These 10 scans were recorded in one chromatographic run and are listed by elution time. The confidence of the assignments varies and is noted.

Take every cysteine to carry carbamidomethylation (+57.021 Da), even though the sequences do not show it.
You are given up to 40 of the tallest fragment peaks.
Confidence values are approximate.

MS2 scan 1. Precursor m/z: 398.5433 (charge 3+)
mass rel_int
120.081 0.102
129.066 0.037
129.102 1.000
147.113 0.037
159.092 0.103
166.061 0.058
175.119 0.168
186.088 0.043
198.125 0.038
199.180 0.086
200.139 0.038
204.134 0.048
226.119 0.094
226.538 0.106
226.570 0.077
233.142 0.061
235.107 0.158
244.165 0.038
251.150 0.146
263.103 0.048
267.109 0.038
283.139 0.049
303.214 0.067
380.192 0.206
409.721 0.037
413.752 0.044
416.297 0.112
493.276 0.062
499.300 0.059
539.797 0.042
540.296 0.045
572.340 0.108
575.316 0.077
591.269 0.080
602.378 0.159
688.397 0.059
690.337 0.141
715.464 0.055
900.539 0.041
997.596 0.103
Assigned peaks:
y1 175.119
y6 690.337
immonium F 120.081
y5 591.269
y7 2+ 409.721
Proposed peptide: IDFKVEETGR
Assignment confidence: favoured
Other contenders: LDFKVEETGR (outside chance)

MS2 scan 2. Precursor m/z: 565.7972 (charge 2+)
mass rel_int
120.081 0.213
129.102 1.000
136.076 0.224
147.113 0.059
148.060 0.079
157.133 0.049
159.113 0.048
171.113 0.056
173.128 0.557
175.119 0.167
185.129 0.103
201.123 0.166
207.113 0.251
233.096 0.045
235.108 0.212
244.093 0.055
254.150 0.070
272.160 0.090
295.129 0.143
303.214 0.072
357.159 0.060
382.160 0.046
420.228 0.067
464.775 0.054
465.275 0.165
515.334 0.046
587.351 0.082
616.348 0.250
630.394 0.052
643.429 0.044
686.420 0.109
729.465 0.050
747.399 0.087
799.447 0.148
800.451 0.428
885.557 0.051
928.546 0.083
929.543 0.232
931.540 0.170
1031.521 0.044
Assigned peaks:
y1-H2O 129.102
y5 616.348
y3 420.228
y1 147.113
a2 159.113
y9 1031.521
Proposed peptide: VSDNVPVCLK
Assignment confidence: probable

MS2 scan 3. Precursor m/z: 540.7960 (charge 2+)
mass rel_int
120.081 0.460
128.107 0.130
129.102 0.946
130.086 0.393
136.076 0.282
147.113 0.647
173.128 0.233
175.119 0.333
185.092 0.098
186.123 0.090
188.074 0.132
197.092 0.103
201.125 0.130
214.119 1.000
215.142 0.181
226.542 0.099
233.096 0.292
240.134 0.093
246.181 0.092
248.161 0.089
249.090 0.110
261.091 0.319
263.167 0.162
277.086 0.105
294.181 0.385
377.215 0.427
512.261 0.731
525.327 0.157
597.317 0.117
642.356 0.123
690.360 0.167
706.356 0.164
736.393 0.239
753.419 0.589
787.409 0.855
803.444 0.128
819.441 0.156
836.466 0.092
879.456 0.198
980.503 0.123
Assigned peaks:
y1-H2O 129.102
b7 787.409
y1 147.113
immonium F 120.081
y1-NH3 130.086
y2 294.181
Proposed peptide: RVPFTADFK
Assignment confidence: probable

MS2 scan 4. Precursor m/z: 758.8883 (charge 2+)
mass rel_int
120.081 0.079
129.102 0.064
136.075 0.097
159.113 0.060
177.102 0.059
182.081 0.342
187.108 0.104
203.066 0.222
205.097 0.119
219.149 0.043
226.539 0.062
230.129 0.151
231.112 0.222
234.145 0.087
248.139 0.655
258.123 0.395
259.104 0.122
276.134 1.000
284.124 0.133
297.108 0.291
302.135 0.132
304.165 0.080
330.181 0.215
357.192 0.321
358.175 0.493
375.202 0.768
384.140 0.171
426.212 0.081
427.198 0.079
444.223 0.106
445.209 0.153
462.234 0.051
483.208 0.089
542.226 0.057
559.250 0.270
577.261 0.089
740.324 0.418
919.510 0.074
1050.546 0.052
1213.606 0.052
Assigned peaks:
b2 205.097
immonium Y 136.075
y2 234.145
b3 304.165
immonium F 120.081
y8 919.510
y1-H2O 129.102
a2 177.102
y10 1213.606
y9 1050.546
Proposed peptide: GFVYMSKEELVSK
Assignment confidence: probable

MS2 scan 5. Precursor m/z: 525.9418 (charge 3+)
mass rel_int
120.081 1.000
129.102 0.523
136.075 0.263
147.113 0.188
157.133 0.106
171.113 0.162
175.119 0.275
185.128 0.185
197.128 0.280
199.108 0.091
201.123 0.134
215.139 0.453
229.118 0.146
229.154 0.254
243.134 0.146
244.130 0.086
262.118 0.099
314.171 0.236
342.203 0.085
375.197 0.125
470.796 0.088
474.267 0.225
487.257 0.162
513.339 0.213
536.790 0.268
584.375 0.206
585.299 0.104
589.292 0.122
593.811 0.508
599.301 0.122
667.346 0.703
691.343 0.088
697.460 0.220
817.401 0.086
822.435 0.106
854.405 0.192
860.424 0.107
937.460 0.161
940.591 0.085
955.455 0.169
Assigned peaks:
immonium F 120.081
y11 2+ 667.346
y10 2+ 593.811
a2 215.139
y1 175.119
y9 2+ 536.790
y4 474.267
y8 2+ 487.257
int(VA) 171.113
b2 243.134
int(VE) 229.118
int(VE-CO) 201.123
y3 375.197
y5 589.292
b5-H2O 585.299
int(FN) 262.118
y7 817.401
Proposed peptide: ELFNVRVEDVAER
Assignment confidence: secure

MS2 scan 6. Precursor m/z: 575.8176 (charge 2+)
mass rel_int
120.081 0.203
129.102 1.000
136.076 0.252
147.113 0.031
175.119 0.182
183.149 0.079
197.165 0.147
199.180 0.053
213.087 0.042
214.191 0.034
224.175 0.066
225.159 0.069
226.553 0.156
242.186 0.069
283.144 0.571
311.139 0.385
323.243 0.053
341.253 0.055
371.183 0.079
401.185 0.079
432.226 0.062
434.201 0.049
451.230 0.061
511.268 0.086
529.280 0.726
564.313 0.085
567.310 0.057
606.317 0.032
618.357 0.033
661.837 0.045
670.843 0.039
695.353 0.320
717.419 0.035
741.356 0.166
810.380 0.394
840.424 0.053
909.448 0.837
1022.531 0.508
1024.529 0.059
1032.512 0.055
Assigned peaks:
y7 909.448
y8 1022.531
y6 810.380
y5 695.353
immonium F 120.081
y1 175.119
y4 564.313
b2-NH3 225.159
b2 242.186
b2-H2O 224.175
y3 451.230
b3 341.253
b3-H2O 323.243
y3-NH3 434.201
a2 214.191
Proposed peptide: KLVDMIFER
Assignment confidence: secure
Likely interfering peptide: FYVPDPPGMK/2 at m/z 575.78, with y1 147.113, b2 311.139, y4 432.226, y5 529.280, y7 741.356, y8 840.424

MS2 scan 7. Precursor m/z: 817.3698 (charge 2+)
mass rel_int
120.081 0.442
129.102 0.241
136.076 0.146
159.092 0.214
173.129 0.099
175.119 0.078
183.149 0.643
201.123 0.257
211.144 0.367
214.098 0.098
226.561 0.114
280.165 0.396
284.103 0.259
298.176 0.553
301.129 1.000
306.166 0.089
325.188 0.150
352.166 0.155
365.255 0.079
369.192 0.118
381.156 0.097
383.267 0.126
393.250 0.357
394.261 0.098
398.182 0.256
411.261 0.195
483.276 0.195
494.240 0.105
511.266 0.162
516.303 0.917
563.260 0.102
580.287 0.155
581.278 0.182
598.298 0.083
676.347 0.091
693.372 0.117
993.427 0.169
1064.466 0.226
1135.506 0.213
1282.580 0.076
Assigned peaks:
immonium F 120.081
y9 1064.466
y10 1135.506
y8 993.427
b3 352.166
y1 175.119
y11 1282.580
Proposed peptide: FGFFAATEQEAMER
Assignment confidence: probable

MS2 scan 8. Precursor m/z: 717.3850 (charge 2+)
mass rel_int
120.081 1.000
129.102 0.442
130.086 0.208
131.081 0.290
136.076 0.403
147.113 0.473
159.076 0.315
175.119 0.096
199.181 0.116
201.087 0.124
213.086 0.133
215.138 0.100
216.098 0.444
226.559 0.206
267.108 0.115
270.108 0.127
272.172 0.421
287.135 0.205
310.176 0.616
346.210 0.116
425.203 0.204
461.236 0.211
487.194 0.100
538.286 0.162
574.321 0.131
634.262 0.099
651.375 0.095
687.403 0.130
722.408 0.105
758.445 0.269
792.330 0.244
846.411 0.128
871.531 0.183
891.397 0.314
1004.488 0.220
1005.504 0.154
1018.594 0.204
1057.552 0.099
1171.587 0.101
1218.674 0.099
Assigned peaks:
immonium F 120.081
y1 147.113
b2 216.098
y1-H2O 129.102
y7 758.445
y4 461.236
y1-NH3 130.086
b3 287.135
y9 1018.594
y8 871.531
y5 574.321
y6 687.403
b3-NH3 270.108
int(AE) 201.087
y3 346.210
y11 1218.674
Proposed peptide: TNAEFLALIDAQK
Assignment confidence: secure

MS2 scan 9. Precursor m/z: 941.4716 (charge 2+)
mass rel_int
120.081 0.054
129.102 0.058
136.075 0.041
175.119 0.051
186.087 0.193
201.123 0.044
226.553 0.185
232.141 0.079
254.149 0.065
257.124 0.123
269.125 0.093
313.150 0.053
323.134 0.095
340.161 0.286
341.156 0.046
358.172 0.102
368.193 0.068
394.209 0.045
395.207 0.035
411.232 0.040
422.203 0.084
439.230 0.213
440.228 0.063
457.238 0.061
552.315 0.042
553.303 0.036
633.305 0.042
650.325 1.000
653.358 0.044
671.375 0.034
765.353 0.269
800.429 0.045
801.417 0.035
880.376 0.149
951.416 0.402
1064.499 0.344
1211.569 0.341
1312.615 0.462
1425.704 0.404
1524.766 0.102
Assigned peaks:
y6 650.325
y12 1312.615
y13 1425.704
y9 951.416
y10 1064.499
y11 1211.569
b4-H2O 340.161
y7 765.353
b5-H2O 439.230
b2 186.087
y8 880.376
b3 257.124
b4 358.172
y14 1524.766
y2 232.141
b5 457.238
immonium F 120.081
y1 175.119
b8-H2O 800.429
int(TV) 201.123
b7-H2O 653.358
b6-H2O 552.315
y6-NH3 633.305
immonium Y 136.075
b6-NH3 553.303
b8-NH3 801.417
y3 395.207
b7 671.375
Proposed peptide: ANATVLTFIADDPTGYGR
Assignment confidence: secure

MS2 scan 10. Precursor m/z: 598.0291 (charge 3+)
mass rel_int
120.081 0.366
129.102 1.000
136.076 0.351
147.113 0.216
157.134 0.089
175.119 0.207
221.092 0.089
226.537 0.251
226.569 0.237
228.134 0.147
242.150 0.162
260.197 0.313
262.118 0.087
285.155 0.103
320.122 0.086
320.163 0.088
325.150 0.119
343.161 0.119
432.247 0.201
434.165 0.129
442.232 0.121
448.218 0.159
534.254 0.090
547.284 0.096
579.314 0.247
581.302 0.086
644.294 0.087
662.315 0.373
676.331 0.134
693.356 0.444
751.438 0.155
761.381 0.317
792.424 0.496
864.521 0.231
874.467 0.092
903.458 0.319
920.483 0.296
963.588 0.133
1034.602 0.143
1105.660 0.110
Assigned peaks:
y1-H2O 129.102
immonium F 120.081
y7 864.521
y1 147.113
y6 751.438
y8 963.588
y10 1105.660
Proposed peptide: VKFAIQAAVLELFSKK
Assignment confidence: probable

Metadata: Organism of origin: Fervidobacterium pennivorans DSM 9078. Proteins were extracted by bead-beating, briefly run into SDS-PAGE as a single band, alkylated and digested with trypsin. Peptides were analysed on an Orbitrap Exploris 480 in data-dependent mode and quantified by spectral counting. Experimental condition: strain: DSM 9078; genome: CP003260. The digest was prepared with trypsin. Which instrument? Orbitrap Exploris 480.